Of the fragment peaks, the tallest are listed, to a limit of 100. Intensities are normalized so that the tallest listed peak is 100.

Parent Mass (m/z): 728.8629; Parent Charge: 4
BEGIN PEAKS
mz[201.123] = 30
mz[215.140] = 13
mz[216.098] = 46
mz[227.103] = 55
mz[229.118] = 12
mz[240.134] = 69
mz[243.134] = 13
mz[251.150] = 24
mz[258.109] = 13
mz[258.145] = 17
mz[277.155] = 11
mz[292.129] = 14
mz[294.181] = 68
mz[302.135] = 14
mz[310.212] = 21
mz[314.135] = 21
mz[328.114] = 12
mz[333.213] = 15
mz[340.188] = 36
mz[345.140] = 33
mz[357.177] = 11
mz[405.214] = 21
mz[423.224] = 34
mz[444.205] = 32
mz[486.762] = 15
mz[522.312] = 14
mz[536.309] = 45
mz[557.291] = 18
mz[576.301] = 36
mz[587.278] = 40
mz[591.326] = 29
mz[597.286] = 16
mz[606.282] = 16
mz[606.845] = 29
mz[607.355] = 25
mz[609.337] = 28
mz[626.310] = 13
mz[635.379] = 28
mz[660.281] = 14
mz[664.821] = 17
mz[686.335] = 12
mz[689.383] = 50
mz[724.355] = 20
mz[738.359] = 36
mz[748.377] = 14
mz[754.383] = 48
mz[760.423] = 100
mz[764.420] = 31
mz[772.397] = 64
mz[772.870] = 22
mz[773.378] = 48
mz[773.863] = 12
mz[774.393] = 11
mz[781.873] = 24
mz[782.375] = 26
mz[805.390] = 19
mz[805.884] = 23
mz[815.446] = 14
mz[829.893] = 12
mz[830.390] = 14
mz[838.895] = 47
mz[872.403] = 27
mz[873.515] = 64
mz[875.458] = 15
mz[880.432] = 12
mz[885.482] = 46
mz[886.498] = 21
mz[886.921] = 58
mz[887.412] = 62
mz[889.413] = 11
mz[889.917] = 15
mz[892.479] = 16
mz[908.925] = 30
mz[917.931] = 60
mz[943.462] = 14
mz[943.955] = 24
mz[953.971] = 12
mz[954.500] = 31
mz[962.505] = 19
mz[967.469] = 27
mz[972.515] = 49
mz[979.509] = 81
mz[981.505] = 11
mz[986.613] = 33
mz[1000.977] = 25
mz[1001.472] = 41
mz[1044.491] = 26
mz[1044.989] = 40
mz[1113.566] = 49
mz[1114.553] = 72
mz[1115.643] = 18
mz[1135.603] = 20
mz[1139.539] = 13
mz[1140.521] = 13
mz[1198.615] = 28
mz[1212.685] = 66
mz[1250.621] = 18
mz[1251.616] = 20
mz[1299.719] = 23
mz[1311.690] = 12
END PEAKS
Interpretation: KVTMQNLFHDGGFSNTGVSQEVIEKF (almost certain, 99%)
Molecular formula: C129H198N34O41S
Theoretical neutral mass: 2911.4174 Da
Error: +1.7 ppm
Backbone bonds with an ion: 15 of 25
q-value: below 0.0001
Observed mass: 2911.422 Da
Stretches of unproven order: K1-L7, H9-G12, K25-F26
Assigned peaks: 294.181 (y(2) +KF) | 423.224 (y(3) +E) | 536.309 (y(4) +I) | 635.379 (y(5) +V) | 764.420 (y(6) +E) | 892.479 (y(7) +Q) | 979.509 (y(8) +S) | 1135.603 (y(10) +GV) | 815.446 (b(7)) | 962.505 (b(8) +F) | 664.821 (b(12)^2+) | 738.359 (b(13)^2+ +F) | 781.873 (b(14)^2+ +S) | 838.895 (b(15)^2+ +N) | 889.413 (b(16)^2+ +T) | 917.931 (b(17)^2+ +G) | 967.469 (b(18)^2+ +V) | 1139.539 (b(21)^2+ +SQE) | 277.155 (y(2)-NH3) | 405.214 (y(3)-H2O) | 875.458 (y(7)-NH3) | 772.870 (b(14)-H2O^2+) | 829.893 (b(15)-H2O^2+) | 830.390 (b(15)-NH3^2+) | 908.925 (b(17)-H2O^2+) | 724.355 (p-H2O^4+) | 240.134 (internal-TGV-H2O) | 258.145 (internal-TGV) | 292.129 (internal-GFS) | 345.140 (internal-SQE) | 357.177 (internal-QEV) | 782.375 (b(14)^2+ isotope) | 889.917 (b(16)^2+ isotope)

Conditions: Sample organism: Maribacter sp. MAR_2009_72. The sample: strain: MAR_2009_72 (DSM 29384); material: cells; medium: HaHa_100V with 0.3 g/L casamino acids; treatment: galactose; dose: 2 g/L; time: harvest at OD600 0.25. Enzyme: trypsin. Mass spectrometer Q Exactive HF, fragmentation HCD.